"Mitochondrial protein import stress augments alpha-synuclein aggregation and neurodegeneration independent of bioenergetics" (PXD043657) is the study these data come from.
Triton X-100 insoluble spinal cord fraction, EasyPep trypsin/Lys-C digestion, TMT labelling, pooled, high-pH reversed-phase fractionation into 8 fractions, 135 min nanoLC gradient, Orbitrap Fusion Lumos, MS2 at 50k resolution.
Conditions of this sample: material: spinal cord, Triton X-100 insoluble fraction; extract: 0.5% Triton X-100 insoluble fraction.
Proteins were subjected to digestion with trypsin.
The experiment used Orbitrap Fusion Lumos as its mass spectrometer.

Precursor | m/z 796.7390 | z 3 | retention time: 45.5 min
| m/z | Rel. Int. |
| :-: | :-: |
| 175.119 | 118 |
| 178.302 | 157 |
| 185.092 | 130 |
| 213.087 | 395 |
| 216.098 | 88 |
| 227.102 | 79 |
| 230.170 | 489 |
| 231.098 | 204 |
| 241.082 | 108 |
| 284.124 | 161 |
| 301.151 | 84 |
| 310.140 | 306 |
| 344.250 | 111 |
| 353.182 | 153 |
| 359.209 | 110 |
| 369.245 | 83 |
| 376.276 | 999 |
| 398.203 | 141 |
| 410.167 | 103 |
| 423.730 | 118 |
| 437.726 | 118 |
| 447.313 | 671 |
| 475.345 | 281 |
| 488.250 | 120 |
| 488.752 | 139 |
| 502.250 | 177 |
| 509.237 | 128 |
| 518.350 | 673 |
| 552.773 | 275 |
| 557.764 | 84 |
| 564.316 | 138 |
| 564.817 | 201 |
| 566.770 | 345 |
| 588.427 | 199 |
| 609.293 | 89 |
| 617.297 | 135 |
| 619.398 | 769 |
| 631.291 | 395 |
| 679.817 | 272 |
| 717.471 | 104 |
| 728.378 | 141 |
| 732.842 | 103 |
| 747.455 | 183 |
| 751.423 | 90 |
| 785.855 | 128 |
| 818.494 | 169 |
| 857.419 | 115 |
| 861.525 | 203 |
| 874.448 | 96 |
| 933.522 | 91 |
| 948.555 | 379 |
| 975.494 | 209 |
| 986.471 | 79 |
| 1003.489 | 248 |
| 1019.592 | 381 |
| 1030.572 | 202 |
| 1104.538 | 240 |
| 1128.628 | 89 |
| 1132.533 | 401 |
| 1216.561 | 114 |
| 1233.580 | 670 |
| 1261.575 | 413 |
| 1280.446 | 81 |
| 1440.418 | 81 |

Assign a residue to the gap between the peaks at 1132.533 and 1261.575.
That is a gap of 129.042, so it matches glutamate (E) (residue mass 129.043).

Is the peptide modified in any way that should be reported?
Yes, specifically a TMT 6/10/11-plex tag on the N-terminus and a TMT 6/10/11-plex tag on K17.

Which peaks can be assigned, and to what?
376.276 y1 +K[+229.1629]; 447.313 y2 +A; 518.350 y3 +A; 619.398 y4 +T; 747.455 y5 +Q; 818.494 y6 +A; 933.522 y7 +D; 1030.572 y8 +P; 564.316 y9 2+ +P; 874.448 b5; 437.726 b5 2+; 1003.489 b6 +E; 502.250 b6 2+; 1132.533 b7 +E; 566.770 b7 2+; 1261.575 b8 +E; 631.291 b8 2+; 679.817 b9 2+ +P; 785.855 b11 2+ +PD; 728.378 b4-NH3; 857.419 b5-NH3; 986.471 b6-NH3; 557.764 b7-H2O 2+; 975.494 a6; 1104.538 a7; 1233.580 a8; 185.092 int(PD-CO); 213.087 int(PD); 227.102 int(EP); 231.098 int(TE); 284.124 int(PDA); 301.151 int(AQT); 310.140 int(PPD); 509.237 int(PPDAQ); 230.170 cleaved tag

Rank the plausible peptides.
[+229.1629]-RTEEEEEEPPDAQTAAK[+229.1629]
Confidence: 99%
Alternative assignments: none close